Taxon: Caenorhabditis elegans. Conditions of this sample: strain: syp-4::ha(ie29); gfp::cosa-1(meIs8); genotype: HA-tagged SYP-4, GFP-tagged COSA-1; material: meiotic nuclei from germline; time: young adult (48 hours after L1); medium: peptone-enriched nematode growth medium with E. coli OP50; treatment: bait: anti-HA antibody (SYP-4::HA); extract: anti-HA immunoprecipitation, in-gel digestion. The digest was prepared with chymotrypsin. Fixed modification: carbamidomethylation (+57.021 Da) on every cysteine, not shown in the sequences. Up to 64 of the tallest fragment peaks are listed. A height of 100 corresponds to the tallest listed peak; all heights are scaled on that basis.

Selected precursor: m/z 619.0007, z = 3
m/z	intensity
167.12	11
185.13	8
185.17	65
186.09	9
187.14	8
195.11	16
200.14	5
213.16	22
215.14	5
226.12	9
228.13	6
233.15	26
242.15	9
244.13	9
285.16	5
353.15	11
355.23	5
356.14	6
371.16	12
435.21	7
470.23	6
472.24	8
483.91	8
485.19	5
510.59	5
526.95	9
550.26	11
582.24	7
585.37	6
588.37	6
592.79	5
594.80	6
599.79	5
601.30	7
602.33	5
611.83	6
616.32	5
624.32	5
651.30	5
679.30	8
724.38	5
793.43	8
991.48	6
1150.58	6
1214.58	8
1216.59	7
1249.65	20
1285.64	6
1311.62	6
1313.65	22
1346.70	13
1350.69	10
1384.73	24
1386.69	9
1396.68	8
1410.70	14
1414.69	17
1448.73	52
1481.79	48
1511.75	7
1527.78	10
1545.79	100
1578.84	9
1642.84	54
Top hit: VLPPPEEEM[Oxidation]TKKQVTL
Estimated confidence: good
Elemental formula: C82H139N19O27S; Precursor error: -0.3 ppm; Explained intensity: 59%; Bond coverage: 6 of 15; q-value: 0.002; Observed mass: 1853.980 Da
Peak identities:
m/z 1545.79: y13
m/z 185.17: a2
m/z 1642.84: y14
m/z 1448.73: y12
m/z 1481.79: y13-64
m/z 233.15: y2
m/z 1384.73: y12-64
m/z 213.16: b2
m/z 195.11: int(PP)
m/z 550.26: int(PPPEE)
m/z 167.12: int(PP-28)
m/z 1527.78: y13-18
m/z 1578.84: y14-64
m/z 679.30: int(PPPEEE)
m/z 582.24: int(PPEEE)
m/z 228.13: int(QV)
m/z 588.37: y5
m/z 356.14: int(PEE)
m/z 611.83: y10^2+
m/z 485.19: int(PEEE)
m/z 200.14: int(QV-28)
m/z 215.14: y2-18